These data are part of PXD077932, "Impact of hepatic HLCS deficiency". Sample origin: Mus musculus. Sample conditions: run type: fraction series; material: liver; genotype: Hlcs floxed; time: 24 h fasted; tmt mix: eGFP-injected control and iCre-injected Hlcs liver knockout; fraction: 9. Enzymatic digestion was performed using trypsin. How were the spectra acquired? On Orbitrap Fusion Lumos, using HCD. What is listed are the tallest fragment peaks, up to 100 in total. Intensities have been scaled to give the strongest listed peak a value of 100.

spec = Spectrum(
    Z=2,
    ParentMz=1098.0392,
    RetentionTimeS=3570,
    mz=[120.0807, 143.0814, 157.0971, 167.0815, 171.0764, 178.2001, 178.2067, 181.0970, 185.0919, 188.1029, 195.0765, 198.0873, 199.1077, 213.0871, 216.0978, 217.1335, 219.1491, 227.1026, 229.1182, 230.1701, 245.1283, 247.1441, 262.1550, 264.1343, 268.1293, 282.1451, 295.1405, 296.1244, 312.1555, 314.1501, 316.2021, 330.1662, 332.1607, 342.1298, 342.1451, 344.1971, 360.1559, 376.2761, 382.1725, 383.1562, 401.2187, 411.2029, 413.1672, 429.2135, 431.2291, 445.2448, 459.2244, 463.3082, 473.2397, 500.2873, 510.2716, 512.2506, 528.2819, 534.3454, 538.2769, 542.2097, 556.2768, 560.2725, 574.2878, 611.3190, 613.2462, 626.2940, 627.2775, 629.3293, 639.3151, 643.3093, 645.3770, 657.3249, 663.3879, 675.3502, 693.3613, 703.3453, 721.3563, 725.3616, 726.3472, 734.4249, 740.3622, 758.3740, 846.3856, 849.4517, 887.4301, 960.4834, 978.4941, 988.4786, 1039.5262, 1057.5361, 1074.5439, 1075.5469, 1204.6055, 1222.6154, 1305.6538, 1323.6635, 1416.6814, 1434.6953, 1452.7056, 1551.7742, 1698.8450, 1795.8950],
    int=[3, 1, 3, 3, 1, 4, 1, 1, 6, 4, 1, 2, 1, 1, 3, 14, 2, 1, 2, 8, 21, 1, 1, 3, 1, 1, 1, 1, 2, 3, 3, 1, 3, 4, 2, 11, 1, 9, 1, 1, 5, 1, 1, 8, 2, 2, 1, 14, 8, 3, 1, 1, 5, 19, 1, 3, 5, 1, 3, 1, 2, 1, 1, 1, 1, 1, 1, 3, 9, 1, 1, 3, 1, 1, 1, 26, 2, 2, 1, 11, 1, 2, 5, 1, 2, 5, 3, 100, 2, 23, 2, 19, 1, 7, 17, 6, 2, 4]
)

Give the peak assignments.
376.2761 [y1 +K(tmt)], 463.3082 [y2 +S], 534.3454 [y3 +A], 663.3879 [y4 +E], 734.4249 [y5 +A], 849.4517 [y6 +D], 978.4941 [y7 +E], 1075.5469 [y8 +P], 1222.6154 [y9 +F], 1323.6635 [y10 +T], 1452.7056 [y11 +E], 1551.7742 [y12 +V], 1698.8450 [y13 +F], 1795.8950 [y14 +P], 216.0978 [b2 +NT], 645.3770 [y4-H2O], 960.4834 [y7-H2O], 1057.5361 [y8-H2O], 1204.6055 [y9-H2O], 1305.6538 [y10-H2O], 1434.6953 [y11-H2O], 198.0873 [b2-H2O], 295.1405 [b3-H2O], 296.1244 [b3-NH3], 382.1725 [b4-H2O], 383.1562 [b4-NH3], 626.2940 [b6-H2O], 627.2775 [b6-NH3], 725.3616 [b7-H2O], 726.3472 [b7-NH3], 188.1029 [a2], 157.0971 [int. PS-CO], 167.0815 [int. PS-H2O], 181.0970 [int. TP-H2O], 185.0919 [int. PS], 199.1077 [int. TP], 217.1335 [int. PF-CO], 219.1491 [int. FV-CO], 227.1026 [int. PE], 229.1182 [int. VE], 245.1283 [int. PF], 247.1441 [int. FV], 264.1343 [int. PSP-H2O], 282.1451 [int. PSP], 312.1555 [int. VET-H2O], 314.1501 [int. SPF-H2O], 330.1662 [int. VET], 332.1607 [int. SPF], 342.1298 [int. PED], 344.1971 [int. PFV], 413.1672 [int. PEDA], 429.2135 [int. PSPF], 431.2291 [int. SPFV], 473.2397 [int. PFVE], 528.2819 [int. PSPFV], 542.2097 [int. PEDAE], 574.2878 [int. PFVET], 613.2462 [int. PEDAEA], 657.3249 [int. PSPFVE], 721.3563 [int. PFVETF], 120.0807 [imm. F], 230.1701 [tag ion]

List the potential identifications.
NTPSPFVETFPEDAEASK(tmt)
Estimated confidence: very high, 99%

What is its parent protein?
Glutamate--cysteine ligase catalytic subunit (Gclc, P97494), residues 212 to 229.

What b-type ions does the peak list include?
b2.

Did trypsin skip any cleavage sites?
Missed sites: 0.

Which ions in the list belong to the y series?
y1, y2, y3, y4, y5, y6, y7, y8, y9, y10, y11, y12, y13 and y14.